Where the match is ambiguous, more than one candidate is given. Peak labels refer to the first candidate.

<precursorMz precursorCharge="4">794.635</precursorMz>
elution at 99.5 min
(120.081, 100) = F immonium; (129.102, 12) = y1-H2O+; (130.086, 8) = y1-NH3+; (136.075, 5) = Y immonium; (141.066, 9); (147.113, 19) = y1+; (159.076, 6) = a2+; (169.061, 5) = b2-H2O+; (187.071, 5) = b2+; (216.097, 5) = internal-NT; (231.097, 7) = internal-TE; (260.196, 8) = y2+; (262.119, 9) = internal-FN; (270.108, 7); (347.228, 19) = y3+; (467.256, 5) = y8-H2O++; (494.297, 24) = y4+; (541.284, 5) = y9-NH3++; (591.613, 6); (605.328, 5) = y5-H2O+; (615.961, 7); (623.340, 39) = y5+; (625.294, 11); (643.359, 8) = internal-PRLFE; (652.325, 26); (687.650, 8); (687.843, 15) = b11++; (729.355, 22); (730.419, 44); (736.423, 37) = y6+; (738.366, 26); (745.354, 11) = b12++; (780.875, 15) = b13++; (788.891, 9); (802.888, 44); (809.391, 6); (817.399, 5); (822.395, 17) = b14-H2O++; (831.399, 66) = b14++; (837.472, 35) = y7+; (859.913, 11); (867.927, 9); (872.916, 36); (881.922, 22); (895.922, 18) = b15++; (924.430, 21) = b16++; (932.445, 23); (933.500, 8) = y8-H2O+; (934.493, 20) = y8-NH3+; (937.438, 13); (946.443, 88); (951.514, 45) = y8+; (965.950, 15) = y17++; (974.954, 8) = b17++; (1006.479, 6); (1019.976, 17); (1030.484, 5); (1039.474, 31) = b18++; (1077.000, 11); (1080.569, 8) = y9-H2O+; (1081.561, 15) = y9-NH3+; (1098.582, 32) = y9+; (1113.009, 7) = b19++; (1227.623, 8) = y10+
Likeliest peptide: ADPRLFEYRPEDATEGTEFNTLEFSLK
Reliability: 0.99
Modifications: none
Formula: C142H211N35O48
Calculated monoisotopic mass: 3174.5146 Da
Intensity explained: 61%
Source protein: DNA-directed RNA polymerases I and III subunit RPAC1 (LOC113504882, A0A7E5WSQ2)

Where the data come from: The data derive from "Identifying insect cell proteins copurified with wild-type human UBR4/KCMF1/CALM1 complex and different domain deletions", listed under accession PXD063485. Sample species: Trichoplusia ni. The peptides result from digestion with trypsin. Spectra from Orbitrap Exploris 480, fragmentation method HCD.